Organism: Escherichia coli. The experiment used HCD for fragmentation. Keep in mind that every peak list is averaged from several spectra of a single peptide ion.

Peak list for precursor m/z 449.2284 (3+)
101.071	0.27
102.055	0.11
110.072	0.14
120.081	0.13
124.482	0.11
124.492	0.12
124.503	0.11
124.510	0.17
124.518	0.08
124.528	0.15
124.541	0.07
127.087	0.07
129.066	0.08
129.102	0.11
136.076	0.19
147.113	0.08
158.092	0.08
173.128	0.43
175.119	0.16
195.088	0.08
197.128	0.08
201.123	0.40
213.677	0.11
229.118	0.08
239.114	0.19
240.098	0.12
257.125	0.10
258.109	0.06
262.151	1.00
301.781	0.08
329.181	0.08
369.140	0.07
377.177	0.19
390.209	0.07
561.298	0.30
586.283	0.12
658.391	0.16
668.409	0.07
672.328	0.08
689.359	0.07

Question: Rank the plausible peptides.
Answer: SLQQEAQIADSR (confident)

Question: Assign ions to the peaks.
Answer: {"101.071": "immonium Q", "102.055": "immonium E", "158.092": "y1-NH3", "173.128": "a2", "175.119": "y1", "201.123": "b2", "240.098": "int QE-H2O", "257.125": "int QQ", "258.109": "int QE", "262.151": "y2", "329.181": "b3", "377.177": "y3", "561.298": "y5", "586.283": "b5", "672.328": "y6-NH3", "689.359": "y6"}

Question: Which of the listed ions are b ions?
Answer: b2, b3 and b5.

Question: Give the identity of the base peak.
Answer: m/z 262.151: y2, the last 2 residues (SR), charge 1+.